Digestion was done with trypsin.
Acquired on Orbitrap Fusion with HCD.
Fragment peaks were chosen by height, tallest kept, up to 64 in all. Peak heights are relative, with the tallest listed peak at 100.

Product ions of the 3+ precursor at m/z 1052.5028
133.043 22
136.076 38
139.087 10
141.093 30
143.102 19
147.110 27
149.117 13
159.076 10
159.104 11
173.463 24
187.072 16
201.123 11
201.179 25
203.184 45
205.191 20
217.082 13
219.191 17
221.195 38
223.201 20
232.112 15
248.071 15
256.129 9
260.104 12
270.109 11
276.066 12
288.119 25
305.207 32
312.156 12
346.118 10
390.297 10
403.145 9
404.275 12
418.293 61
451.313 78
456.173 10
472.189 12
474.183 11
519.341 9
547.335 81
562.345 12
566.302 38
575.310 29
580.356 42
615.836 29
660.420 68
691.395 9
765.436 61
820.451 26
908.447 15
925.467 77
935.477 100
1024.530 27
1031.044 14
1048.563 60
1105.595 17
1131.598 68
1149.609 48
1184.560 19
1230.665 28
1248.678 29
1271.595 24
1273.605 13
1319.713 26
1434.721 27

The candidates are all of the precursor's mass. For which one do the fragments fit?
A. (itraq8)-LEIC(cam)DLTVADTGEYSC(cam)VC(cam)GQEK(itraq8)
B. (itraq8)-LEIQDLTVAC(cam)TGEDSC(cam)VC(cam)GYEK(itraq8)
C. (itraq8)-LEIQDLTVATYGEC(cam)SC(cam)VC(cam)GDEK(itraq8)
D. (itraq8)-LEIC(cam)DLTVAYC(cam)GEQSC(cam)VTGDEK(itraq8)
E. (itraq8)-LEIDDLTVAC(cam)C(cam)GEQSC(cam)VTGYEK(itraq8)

The answer is A.

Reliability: near certain
What each peak is: [(133.043, "imm C(cam)"), (136.076, "imm Y"), (159.076, "int TG"), (187.072, "int AD"), (201.123, "int TV"), (217.082, "int DT"), (232.112, "int C(cam)V-CO"), (248.071, "int SC(cam)"), (260.104, "int C(cam)V"), (270.109, "int ADT-H2O"), (276.066, "int C(cam)D"), (288.119, "int ADT"), (346.118, "int C(cam)GQ"), (390.297, "a1"), (403.145, "int DTGE"), (418.293, "b1"), (451.313, "y1"), (519.341, "a2"), (547.335, "b2"), (562.345, "y2-H2O"), (580.356, "y2"), (660.420, "b3"), (691.395, "y3-NH3"), (765.436, "y4"), (820.451, "b4"), (908.447, "y5-NH3"), (925.467, "y5"), (935.477, "b5"), (1024.530, "y6"), (1048.563, "b6"), (1131.598, "b7-H2O"), (1149.609, "b7"), (1184.560, "y7"), (1230.665, "b8-H2O"), (1248.678, "b8"), (1271.595, "y8"), (1319.713, "b9"), (1434.721, "b10")]